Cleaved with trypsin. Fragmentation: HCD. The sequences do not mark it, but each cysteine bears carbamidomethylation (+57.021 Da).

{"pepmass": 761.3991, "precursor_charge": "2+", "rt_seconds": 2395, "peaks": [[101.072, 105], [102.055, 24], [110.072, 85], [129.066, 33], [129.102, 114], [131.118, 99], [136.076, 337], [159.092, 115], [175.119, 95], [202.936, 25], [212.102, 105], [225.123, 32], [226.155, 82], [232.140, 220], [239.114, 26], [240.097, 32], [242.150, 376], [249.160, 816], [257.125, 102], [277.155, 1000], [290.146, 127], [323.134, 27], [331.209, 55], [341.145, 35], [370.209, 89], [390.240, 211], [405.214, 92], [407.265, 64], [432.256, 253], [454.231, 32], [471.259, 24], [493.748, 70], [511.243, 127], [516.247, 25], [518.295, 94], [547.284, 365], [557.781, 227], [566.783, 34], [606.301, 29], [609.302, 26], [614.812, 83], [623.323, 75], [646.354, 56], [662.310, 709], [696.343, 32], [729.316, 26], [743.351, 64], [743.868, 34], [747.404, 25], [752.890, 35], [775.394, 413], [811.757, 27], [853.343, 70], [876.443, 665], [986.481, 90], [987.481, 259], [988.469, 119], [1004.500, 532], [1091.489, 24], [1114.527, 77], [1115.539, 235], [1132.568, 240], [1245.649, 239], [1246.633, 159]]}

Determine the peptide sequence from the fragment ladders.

Precursor neutral mass is 1520.784 Da (m/z 761.3991, charge state 2+).

y ladder (C-terminus first), start = water + proton (19.018):
y1 175.119: +156.101 = R
y2 232.140: +57.021 = G
y3 331.209: +99.069 = V
y4 432.256: +101.047 = T
y5 547.284: +115.028 = D
y6 662.310: +115.026 = tentatively D
y7 775.394: +113.084 = L/I
y8 876.443: +101.049 = T
y9 1004.500: +128.057 = Q
y10 1132.568: +128.068 = Q
y11 1245.649: +113.081 = L/I
What remains between the final y ion and the whole peptide (MH+)? 276.14 = perhaps L/I + Y (order unknown)

Reading from the N-terminal end, the b series starts at a proton (1.007):
b2 277.155: +276.148 = perhaps L/I + Y (order unknown)
b3 390.240: +113.085 = L/I
b4 518.295: +128.055 = Q
b5 646.354: +128.059 = Q
b6 747.404: +101.050 = T

The steps fix [276.148 Da]LQQTL[115.026 Da]DTVGR, where a mass stands for residues that they leave open. L = Leu or Ile.

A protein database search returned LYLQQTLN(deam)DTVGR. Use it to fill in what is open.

Gap 276.148 -> LY (276.147)
Gap 115.026 -> N(deam) (115.027)
Its calculated mass is 1520.783 Da, and the precursor gives 1520.784.

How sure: 99%
Marked peaks: 277.16 (b2) | 249.16 (a2) | 662.31 (y6) | 876.44 (y8) | 1004.50 (y9) | 775.39 (y7) | 242.15 (int. LQ) | 547.28 (y5) | 136.08 (imm Y) | 987.48 (y9-NH3) | 432.26 (y4) | 1132.57 (y10) | 1245.65 (y11) | 1115.54 (y10-NH3) | 557.78 (y10-H2O²⁺) | 232.14 (y2) | 390.24 (b3) | 101.07 (imm Q) | 257.13 (int. QQ) | 175.12 (y1) | 518.30 (b4) | 405.21 (int. YLQ) | 986.48 (y9-H2O) | 370.21 (int. LQQ) | 614.81 (y11-NH3²⁺) | 623.32 (y11²⁺) | 493.75 (y9-H2O²⁺) | 646.35 (b5) | 331.21 (y3) | 752.89 (precursor-NH3²⁺) | 566.78 (y10²⁺) | 696.34 (y12-NH3²⁺) | 747.40 (b6) | 471.26 (int. LQQT)